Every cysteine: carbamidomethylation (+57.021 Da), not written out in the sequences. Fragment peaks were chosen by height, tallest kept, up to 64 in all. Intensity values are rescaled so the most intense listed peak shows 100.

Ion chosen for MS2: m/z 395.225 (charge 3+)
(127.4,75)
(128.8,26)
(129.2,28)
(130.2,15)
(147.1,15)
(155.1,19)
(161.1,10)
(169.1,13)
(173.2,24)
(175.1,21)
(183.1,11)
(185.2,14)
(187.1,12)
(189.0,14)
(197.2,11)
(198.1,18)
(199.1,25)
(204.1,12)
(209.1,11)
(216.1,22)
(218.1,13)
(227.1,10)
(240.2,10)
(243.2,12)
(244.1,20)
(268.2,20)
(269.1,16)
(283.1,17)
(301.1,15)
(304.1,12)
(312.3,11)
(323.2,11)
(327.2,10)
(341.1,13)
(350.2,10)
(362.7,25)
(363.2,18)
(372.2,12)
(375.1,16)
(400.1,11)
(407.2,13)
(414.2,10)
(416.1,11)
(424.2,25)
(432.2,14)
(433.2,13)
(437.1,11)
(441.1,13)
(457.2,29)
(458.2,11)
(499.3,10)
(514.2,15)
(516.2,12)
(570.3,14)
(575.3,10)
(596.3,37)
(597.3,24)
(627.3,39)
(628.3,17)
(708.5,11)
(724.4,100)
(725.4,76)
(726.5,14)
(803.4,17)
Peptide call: MGASIPGIRPGK
How sure: high, 99%
Modifications: none
Elemental formula: C51H90N16O14S
Monoisotopic mass: 1182.6543 Da
Protein's organism: Trichodesmium erythraeum
Measured neutral mass: 1182.653 Da
Order not shown by the fragments: M1-G2, A3-I5
Matched peaks: 147.1 -> y1, 161.1 -> a2, 189.0 -> b2, 204.1 -> y2, 301.1 -> y3, 362.7 -> y7²⁺, 457.2 -> y4, 458.2 -> y4+i, 570.3 -> y5, 596.3 -> b7-H2O, 627.3 -> y6, 628.3 -> y6+i, 724.4 -> y7

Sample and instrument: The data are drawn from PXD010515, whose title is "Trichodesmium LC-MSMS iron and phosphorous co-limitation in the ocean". The sample material stems from Trichodesmium erythraeum IMS101. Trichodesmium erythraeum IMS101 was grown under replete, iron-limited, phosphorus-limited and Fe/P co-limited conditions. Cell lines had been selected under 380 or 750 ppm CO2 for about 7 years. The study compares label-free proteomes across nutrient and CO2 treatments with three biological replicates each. Sample details: strain: IMS101. Peptides were generated by digestion with trypsin. For these measurements the instrument was Orbitrap Fusion. Fragment tolerance: 0.5 m/z.